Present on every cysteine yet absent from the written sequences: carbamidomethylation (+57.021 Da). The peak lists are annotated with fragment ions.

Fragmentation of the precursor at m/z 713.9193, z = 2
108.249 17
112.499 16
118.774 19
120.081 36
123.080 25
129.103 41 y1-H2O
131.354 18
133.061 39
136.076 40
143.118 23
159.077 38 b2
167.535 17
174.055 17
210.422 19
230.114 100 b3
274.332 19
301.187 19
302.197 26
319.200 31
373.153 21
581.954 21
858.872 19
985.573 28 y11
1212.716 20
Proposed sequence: SAAVIGGGLLGLEAAK, probability 60%; else anything else, probability 40%

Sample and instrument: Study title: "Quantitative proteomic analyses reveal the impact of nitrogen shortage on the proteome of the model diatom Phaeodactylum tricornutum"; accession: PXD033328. The sample material stems from Phaeodactylum tricornutum. Recorded for this sample: strain: Pt1 CCMP2561; material: cells; time: 7 days. The proteins had been digested by trypsin. Instrument: Q Exactive HF, HCD.